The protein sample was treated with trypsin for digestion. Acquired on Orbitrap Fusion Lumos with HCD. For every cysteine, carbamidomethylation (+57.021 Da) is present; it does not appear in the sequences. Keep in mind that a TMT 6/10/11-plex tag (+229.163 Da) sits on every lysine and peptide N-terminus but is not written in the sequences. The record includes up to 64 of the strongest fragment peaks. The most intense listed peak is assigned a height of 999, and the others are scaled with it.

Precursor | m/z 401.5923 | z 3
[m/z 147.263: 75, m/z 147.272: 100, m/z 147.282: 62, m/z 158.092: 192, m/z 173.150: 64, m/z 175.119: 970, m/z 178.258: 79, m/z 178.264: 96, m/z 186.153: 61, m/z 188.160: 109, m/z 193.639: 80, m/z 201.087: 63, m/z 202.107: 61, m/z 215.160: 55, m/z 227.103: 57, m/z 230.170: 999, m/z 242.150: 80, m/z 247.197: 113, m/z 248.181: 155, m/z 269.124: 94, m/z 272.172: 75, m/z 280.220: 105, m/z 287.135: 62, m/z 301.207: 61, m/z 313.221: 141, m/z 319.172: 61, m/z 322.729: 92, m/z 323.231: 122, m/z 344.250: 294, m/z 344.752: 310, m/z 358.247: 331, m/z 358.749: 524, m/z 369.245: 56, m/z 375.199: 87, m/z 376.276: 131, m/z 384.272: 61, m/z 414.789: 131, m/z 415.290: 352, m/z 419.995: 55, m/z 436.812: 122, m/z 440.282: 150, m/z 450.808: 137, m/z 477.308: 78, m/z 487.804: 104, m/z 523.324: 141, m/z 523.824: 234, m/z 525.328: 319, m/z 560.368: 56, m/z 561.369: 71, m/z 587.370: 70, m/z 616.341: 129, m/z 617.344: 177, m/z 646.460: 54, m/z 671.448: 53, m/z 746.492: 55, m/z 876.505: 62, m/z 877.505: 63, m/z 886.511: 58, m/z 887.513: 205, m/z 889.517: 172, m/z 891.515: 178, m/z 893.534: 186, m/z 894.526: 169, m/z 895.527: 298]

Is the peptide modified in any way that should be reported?
Nope.

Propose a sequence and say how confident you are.
KGALAER - 0.99

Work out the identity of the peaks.
intact tag 230.170, y1+ 175.119, b3++ 358.247, y1-NH3+ 158.092, b4++ 414.789, y6+ 616.341, b2++ 322.729, y3+ 375.199, int. GAL 242.150, y2-NH3+ 287.135

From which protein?
RNA-binding protein 10 (I79_006633, G3H8D3), residues 980 to 986; the same sequence is also encoded elsewhere (other genes: 3).

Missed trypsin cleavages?
Cleavage was missed after K1, for a total of 1.